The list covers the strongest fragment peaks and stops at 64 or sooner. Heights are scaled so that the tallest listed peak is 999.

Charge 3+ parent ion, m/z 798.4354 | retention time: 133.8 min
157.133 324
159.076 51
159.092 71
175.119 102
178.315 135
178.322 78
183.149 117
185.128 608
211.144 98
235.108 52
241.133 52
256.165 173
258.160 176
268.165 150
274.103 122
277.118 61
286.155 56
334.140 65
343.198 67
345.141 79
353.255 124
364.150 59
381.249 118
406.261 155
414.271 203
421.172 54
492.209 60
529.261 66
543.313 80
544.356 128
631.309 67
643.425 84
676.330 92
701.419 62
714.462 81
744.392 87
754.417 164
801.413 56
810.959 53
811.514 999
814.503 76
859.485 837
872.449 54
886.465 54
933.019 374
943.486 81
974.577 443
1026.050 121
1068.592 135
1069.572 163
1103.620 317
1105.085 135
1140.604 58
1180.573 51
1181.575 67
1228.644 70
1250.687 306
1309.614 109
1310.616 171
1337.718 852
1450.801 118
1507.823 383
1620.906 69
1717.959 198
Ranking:
- LAASGEFPIGISFEYPAVQLKR | almost certain
Modified residues: none | Formula: C112H173N27O31 | Calculated monoisotopic mass: 2392.2791 Da | Precursor error: +2.2 ppm | Share of listed intensity explained: 82% | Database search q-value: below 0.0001 | Precursor neutral mass: 2392.284 Da | Order not shown by the fragments: G5-E6, Q19-K21
Peaks accounted for: 157.13 a2; 159.08 int AS; 175.12 y1; 183.15 int PI-CO; 185.13 b2; 211.14 int PI; 235.11 int SF; 256.17 b3; 268.17 int PIG; 274.10 int SGE; 277.12 int EF; 334.14 int GEF; 343.20 b4; 345.14 int ASGE; 364.15 int SFE; 381.25 int PIGI; 406.26 y7^2+; 421.17 int SGEF; 529.26 b6; 543.31 y9-H2O^2+; 544.36 y4; 643.43 y5; 676.33 b7; 714.46 y6; 754.42 y13^2+; 810.96 y14^2+; 811.51 y7; 859.49 y15^2+; 886.47 b9; 933.02 y16^2+; 943.49 b10; 974.58 y8; 1026.05 y18^2+; 1069.57 y19^2+; 1103.62 y9; 1105.09 y20^2+; 1140.60 y21^2+; 1250.69 y10; 1337.72 y11; 1450.80 y12; 1507.82 y13; 1620.91 y14; 1717.96 y15

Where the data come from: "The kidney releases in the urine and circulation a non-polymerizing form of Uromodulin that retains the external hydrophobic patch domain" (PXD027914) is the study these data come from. Recorded for this sample: organism: Homo sapiens; method: Orbitrap Fusion Lumos, trypsin digest, EThcD. The enzyme used for digestion was trypsin. Method used for fragmentation: HCD.